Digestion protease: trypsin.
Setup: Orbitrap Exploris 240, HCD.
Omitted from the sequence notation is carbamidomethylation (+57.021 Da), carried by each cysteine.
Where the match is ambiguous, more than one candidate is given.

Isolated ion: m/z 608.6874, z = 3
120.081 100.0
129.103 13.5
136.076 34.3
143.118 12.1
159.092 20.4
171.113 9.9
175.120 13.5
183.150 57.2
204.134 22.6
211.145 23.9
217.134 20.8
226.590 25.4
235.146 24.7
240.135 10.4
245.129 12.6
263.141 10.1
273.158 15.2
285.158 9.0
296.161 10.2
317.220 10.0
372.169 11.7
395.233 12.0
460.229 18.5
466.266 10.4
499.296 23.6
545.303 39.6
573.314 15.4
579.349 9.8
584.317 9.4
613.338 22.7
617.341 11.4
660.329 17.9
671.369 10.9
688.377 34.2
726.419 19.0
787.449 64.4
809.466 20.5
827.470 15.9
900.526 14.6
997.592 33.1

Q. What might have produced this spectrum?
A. FPPTVALTPIVANWIGK
Estimated probability: 0.99

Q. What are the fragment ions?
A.
120.081 → F immonium
129.103 → y1-H2O+
143.118 → internal VA-CO
159.092 → W immonium
171.113 → internal VA
183.150 → internal PI-CO
204.134 → y2+
211.145 → internal PI
217.134 → a2+
245.129 → b2+
285.158 → internal VAN
296.161 → internal PPT
317.220 → y3+
372.169 → internal ANW
395.233 → internal PPTV
466.266 → internal PPTVA
499.296 → y9++
579.349 → internal PPTVAL
613.338 → b6+
617.341 → y5+
688.377 → y6+
726.419 → b7+
787.449 → y7+
809.466 → b8-H2O+
827.470 → b8+
900.526 → y8+
997.592 → y9+

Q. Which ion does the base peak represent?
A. m/z 120.081 is identified as F immonium, representing the immonium ion of phenylalanine.

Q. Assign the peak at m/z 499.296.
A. You are looking at y9++ at m/z 499.296, which corresponds to the last 9 residues (PIVANWIGK), charge 2+.

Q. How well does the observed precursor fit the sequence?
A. Computed m/z 608.6855, giving +3.2 ppm error.